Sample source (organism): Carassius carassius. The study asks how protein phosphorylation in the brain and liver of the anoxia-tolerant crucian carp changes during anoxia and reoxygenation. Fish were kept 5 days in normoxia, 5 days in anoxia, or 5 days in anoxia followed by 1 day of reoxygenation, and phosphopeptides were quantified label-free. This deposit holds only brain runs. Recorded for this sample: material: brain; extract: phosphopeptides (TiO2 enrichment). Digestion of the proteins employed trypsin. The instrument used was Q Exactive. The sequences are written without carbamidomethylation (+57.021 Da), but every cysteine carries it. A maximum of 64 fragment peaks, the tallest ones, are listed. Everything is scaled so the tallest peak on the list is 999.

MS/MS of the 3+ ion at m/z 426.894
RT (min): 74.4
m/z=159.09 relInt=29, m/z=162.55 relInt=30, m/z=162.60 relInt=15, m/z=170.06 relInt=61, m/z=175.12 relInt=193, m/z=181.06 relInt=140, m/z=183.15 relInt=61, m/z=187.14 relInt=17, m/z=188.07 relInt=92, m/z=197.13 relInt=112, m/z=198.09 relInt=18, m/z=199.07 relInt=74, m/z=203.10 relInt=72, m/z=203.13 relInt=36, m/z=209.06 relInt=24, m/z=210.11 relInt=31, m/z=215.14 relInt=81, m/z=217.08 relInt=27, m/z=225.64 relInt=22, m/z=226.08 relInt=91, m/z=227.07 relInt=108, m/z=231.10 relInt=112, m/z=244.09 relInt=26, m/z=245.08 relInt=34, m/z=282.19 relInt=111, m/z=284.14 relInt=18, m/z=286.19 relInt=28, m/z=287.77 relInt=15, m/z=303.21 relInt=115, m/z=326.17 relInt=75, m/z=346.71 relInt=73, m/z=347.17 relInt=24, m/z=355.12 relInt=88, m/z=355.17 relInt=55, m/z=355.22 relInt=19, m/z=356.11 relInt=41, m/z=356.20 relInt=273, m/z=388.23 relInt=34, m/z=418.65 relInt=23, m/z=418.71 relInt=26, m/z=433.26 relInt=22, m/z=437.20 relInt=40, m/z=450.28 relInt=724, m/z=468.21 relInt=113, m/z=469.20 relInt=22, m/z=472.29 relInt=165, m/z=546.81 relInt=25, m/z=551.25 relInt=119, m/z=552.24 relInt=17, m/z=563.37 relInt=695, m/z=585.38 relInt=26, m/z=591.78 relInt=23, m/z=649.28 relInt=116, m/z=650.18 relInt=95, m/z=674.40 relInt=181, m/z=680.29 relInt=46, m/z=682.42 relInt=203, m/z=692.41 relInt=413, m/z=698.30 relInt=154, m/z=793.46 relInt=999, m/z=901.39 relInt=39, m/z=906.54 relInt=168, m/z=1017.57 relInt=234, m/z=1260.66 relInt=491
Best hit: QDELTEIFKR - 0.99
PTMs: none; Elemental formula: C56H91N15O19; Monoisotopic mass: 1277.6616 Da; Intensity explained: 67%; Cleavages seen: 8 of 9; Residues the ladder does not order: Q1-D2
Peak identities: y6 (793.46) | y3 (450.28) | y4 (563.37) | y5 (692.41) | y8-H2O (1017.57) | y1 (175.12) | y5-H2O (674.40) | y7 (906.54) | b6-H2O (698.30) | y2 (303.21) | b4-H2O (468.21) | int(LT-H2O) (197.13) | int(TE) (231.10) | y4++ (282.19) | b2-NH3 (227.07) | b2-H2O (226.08) | b3-H2O (355.12) | int(LT) (215.14) | y5++ (346.71) | int(TE-CO) (203.10) | b3-NH3 (356.11) | int(DE) (245.08) | y6-H2O++ (388.23) | y2-NH3 (286.19) | int(DE-CO) (217.08) | b2 (244.09) | b4-NH3 (469.20) | y3++ (225.64) | y3-NH3 (433.26) | int(LT-CO) (187.14)